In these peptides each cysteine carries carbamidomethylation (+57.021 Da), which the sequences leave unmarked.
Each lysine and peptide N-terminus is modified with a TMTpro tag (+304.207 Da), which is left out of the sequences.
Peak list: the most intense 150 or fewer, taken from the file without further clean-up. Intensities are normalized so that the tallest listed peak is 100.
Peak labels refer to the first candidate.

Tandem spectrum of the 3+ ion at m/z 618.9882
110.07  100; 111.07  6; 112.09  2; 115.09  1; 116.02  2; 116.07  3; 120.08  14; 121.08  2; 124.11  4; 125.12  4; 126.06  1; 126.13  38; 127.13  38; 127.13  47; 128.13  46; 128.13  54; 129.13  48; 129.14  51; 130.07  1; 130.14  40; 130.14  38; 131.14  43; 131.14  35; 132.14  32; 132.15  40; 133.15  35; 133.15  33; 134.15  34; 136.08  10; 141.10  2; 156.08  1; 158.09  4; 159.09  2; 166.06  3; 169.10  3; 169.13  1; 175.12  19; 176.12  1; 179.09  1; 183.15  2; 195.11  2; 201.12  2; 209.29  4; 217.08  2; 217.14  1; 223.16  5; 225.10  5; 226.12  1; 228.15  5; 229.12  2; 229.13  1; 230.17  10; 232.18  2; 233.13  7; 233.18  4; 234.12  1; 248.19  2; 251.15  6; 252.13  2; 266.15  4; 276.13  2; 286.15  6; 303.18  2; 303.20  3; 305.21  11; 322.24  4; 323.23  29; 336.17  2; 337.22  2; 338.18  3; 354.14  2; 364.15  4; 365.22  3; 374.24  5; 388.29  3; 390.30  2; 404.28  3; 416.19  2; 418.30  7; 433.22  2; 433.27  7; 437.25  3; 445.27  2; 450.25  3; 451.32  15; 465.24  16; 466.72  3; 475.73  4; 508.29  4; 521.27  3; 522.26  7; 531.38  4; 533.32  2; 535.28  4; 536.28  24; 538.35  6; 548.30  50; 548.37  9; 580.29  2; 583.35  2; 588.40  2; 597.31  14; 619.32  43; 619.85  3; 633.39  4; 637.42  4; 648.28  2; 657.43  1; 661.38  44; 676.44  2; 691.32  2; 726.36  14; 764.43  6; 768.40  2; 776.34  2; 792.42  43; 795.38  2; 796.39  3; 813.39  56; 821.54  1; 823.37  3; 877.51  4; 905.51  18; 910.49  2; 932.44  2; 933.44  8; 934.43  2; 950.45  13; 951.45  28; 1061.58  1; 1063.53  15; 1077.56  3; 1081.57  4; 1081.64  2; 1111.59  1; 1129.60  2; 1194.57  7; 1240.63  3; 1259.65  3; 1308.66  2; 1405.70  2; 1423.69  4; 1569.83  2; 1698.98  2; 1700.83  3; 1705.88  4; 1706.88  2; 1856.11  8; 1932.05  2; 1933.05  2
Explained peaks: 110.07 = Imm-H | 813.39 = y6 | 128.13 = reporter | 129.14 = reporter | 548.30 = b2 | 129.13 = reporter | 127.13 = reporter | 128.13 = reporter | 661.38 = b3 | 792.42 = b4 | 131.14 = reporter | 130.14 = reporter | 132.15 = reporter | 130.14 = reporter | 127.13 = reporter | 126.13 = reporter | 131.14 = reporter | 133.15 = reporter | 134.15 = reporter | 133.15 = reporter | 132.14 = reporter | 175.12 = y1 | 905.51 = b5 | 1063.53 = y8 | 120.08 = Imm-F | 726.36 = y5 | 597.31 = y4 | 950.45 = y7 | 305.21 = cleaved tag | 1194.57 = y9 | 433.27 = b1 | 251.15 = internal-LH | 286.15 = y2-NH3 | 764.43 = a4 | 111.07 = Imm-H isotope | 223.16 = internal-LH-CO | 225.10 = internal-HS | 877.51 = a5 | 633.39 = a3 | 475.73 = y7²⁺ | 158.09 = y1-NH3 | 364.15 = internal-SEF | 450.25 = y3 | 466.72 = y7-H2O²⁺ | 338.18 = internal-LHS | 1240.63 = b8-H2O | 433.22 = y3-NH3 | 276.13 = internal-FQ | 112.09 = Imm-R-NH3 | 303.18 = y2 | 201.12 = internal-DL-CO | 580.29 = y4-NH3 | 217.08 = internal-SE | 932.44 = y7-H2O | 795.38 = y6-H2O | 229.12 = internal-DL | 121.08 = Imm-F isotope | 1405.70 = b9 | 354.14 = internal-HSE | 1129.60 = b7 | 176.12 = y1 isotope | 1111.59 = b7-H2O
Sequence: QDLMLHSEFFQR 0.99
Elemental formula: C77[13C]7H128N20[15N]2O23S
Monoisotopic mass: 1853.9419 Da
Mass error: +0.5 ppm
Bond coverage: 11 of 11
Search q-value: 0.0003
Protein's organism: Python bivittatus
Order taken from the database: none

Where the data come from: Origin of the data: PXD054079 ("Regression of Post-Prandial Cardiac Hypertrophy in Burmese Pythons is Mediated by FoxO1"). The biological material was derived from Python bivittatus. Conditions of this sample: material: heart ventricle tissue; mixed: pooled feeding timepoints (TMT multiplex). Cleaved with trypsin. Mass spectrometer used: Q Exactive HF-X. These are deconvoluted peaks, so an ion of higher charge, the precursor included, can appear at its 1+ m/z.